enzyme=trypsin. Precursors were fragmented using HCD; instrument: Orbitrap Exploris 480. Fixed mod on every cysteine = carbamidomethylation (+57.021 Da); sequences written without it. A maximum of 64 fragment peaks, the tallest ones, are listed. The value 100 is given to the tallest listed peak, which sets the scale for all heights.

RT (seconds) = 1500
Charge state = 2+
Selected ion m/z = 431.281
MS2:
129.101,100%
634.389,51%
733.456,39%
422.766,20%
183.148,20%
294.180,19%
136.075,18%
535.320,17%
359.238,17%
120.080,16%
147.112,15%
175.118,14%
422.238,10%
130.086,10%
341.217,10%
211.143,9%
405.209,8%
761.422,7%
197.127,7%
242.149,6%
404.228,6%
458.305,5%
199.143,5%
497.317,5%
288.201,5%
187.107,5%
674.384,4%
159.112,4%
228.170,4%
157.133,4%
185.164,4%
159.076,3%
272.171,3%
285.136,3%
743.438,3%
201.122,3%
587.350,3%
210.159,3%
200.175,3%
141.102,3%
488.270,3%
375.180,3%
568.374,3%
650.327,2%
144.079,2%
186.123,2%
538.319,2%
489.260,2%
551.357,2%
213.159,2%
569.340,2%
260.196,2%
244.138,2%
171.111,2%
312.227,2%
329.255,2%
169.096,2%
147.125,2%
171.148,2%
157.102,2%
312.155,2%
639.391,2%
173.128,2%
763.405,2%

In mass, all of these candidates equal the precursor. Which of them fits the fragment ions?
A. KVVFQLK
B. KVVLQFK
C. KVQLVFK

B = KVVLQFK.

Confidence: secure
Peak assignments:
mz,ion
147.112,y_1
294.180,y_2
422.238,y_3
535.320,y_4
634.389,y_5
733.456,y_6
228.170,b_2
568.374,b_5
129.101,y_1-H2O
130.086,y_1-NH3
404.228,y_3-H2O
405.209,y_3-NH3
210.159,b_2-H2O
211.143,b_2-NH3
551.357,b_5-NH3
200.175,a_2
422.766,parent-NH3^2
171.148,VV-CO internal
185.164,VL-CO internal
199.143,VV internal
213.159,VL internal
242.149,LQ internal
312.227,VVL internal
341.217,VLQ internal
120.080,Imm-F